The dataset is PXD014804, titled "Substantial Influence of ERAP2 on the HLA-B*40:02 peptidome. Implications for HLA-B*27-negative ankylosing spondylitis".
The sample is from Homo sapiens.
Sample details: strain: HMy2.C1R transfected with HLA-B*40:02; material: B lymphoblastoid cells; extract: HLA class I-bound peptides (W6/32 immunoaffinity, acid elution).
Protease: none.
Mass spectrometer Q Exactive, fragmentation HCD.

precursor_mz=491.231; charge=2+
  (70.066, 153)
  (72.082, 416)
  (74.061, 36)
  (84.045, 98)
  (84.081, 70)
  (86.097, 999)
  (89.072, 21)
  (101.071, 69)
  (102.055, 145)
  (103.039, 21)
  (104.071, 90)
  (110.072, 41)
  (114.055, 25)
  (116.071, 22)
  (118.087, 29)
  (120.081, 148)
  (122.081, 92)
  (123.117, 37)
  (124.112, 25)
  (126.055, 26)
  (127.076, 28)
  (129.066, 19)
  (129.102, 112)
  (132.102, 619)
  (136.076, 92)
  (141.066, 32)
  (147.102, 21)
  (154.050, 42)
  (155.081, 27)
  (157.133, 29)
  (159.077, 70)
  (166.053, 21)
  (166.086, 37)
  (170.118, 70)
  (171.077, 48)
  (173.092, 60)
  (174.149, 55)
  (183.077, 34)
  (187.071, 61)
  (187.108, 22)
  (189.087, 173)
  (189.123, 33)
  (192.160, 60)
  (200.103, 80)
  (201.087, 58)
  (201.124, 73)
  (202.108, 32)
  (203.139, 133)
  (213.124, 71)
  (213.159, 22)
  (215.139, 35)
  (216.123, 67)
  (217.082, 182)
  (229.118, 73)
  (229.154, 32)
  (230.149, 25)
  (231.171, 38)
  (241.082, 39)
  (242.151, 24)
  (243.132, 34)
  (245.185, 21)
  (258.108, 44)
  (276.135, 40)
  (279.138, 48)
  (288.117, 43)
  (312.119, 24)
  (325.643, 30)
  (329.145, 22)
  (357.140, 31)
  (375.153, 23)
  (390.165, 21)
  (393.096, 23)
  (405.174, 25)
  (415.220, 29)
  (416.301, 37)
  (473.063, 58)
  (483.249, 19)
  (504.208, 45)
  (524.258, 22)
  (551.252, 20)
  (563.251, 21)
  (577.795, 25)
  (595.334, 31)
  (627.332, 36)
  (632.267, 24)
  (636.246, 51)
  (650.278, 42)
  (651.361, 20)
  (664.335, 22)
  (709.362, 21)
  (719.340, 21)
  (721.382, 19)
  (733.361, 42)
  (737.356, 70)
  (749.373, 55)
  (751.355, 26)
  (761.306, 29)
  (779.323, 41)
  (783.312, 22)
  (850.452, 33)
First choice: SEASFQEAL (99%)
Modified residues: none
Theoretical neutral mass: 980.4451 Da
Matched intensity: 44%
Backbone bonds with an ion: 6 of 8
From protein: Glutamate--cysteine ligase regulatory subunit (GCLM, P48507)
Protein positions: 222-230
Peak identities: immonium L/I (86.097), y1 (132.102), b2 (217.082), a2 (189.087), immonium F (120.081), immonium E (102.055), y2 (203.139), immonium E-H2O (84.045), immonium Q (101.071), b5-H2O (504.208), b3 (288.117), b6 (650.278), b7 (779.323), b4-H2O (357.140), b7-H2O (761.306), int(FQE) (405.174), b6-H2O (632.267), b4 (375.153), int(QEA) (329.145)